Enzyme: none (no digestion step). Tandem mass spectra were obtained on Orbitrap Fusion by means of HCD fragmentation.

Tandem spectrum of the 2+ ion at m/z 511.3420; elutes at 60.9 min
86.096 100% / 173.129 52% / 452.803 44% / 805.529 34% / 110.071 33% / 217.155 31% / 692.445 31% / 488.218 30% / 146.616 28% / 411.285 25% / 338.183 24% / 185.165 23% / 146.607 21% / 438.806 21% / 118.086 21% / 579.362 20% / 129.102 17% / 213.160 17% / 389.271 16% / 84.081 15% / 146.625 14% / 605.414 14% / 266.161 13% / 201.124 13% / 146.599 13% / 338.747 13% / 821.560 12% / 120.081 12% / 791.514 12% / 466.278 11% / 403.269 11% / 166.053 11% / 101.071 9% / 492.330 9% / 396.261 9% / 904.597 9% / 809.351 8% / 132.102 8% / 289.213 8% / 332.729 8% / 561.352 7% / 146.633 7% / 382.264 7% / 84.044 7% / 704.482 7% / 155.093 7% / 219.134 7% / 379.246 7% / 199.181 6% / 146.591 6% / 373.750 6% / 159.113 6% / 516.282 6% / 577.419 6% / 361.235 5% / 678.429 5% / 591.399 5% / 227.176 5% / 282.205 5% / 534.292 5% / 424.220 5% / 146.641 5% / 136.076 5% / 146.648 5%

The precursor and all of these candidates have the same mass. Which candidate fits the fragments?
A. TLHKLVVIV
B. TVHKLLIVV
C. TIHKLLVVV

B fits best. b and y ions with a match: 6 for A, 13 for B and 6 for C.

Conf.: very strong
Fragment matches: imm. L/I (86.096), a2 (173.129), b8++ (452.803), b7 (805.529), imm. H (110.071), y2 (217.155), b6 (692.445), y7++ (411.285), b3 (338.183), internal IV-CO (185.165), y1 (118.086), b5 (579.362), internal IV (213.160), imm. K-NH3 (84.081), internal HK (266.161), b2 (201.124), y7 (821.560), b4 (466.278), b7++ (403.269), internal HKLL (492.330), b8 (904.597), b5-H2O (561.352), internal HKL (379.246), internal LL-CO (199.181), internal LL (227.176)